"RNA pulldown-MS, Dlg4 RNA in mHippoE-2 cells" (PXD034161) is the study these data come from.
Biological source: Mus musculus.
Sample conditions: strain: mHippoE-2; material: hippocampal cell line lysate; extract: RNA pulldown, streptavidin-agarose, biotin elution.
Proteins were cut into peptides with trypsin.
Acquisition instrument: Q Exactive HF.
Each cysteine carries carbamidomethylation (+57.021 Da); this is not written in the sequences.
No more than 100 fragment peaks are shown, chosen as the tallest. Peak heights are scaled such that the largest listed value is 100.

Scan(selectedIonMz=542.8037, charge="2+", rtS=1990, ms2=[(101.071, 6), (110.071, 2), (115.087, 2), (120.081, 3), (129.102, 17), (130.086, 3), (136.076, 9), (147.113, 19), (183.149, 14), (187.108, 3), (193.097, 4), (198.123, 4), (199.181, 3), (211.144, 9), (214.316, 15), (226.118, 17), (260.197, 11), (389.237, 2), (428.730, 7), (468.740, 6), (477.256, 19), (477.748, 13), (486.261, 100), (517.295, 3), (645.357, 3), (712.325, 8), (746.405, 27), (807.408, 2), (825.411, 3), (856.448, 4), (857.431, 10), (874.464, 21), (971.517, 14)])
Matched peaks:
y1 +K 147.11
y2 +L 260.20
y3 +E 389.24
y4 +Q 517.30
y5 +Q 645.36
y6 +T 746.41
y7 +Q 874.46
y8 +P 971.52
y8²⁺ 486.26
b2 +LP 211.14
b7 825.41
y1-H2O 129.10
y1-NH3 130.09
y7-H2O 856.45
y7-NH3 857.43
y7-H2O²⁺ 428.73
y8-H2O²⁺ 477.26
y8-NH3²⁺ 477.75
a2 183.15
int(PQ-CO) 198.12
int(PQ) 226.12
int(PQTQQE) 712.33
imm. Q 101.07
Suggested sequence: LPQTQQELK (0.99)
Mods: none
Error: +0.4 ppm
Explained intensity: 87%
Organism: Mus musculus
Stretches of unproven order: none